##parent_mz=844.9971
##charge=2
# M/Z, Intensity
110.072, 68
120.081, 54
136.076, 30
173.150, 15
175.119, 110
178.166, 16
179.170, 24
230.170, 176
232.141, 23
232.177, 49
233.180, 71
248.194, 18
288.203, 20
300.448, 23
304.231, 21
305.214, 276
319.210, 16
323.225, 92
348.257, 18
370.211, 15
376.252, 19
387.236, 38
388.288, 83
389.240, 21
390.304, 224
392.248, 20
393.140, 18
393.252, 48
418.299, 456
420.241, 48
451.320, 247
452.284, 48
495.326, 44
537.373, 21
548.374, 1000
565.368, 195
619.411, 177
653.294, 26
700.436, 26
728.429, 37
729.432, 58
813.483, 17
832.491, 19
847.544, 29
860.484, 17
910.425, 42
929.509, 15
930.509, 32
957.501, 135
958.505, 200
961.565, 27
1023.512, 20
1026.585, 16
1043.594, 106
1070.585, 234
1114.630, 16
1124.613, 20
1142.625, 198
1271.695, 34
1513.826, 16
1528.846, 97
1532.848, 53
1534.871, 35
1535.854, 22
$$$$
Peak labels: 548.374 is y2 | 418.299 is b1 | 305.214 is whole tag | 451.320 is y1 | 1070.585 is b6 | 390.304 is a1 | 565.368 is b2 | 619.411 is y3 | 957.501 is b5 | 120.081 is F immonium | 728.429 is b3 | 1271.695 is y8 | 136.076 is Y immonium | 961.565 is y6 | 700.436 is a3 | 537.373 is a2 | 393.140 is internal YDN | 929.509 is a5
Peptide: (tmtpro)-IFYDNLAPK(tmtpro)
Chance of being right: 0.99
Modifications: a TMTpro tag on the N-terminus and a TMTpro tag on K9; Chemical formula: C68[13C]14H127N13[15N]4O20; Share of listed intensity explained: 60%; Cleavages seen: 7 of 8; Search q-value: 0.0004; Neutral mass: 1687.980 Da; Stretches of unproven order: D4-N5

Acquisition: Sample origin: Homo sapiens. The proteins underwent trypsin digestion. Acquired on Q Exactive HF-X. Peaks come from MaxQuant's processed lists, in which most multiply charged fragments are given as 1+.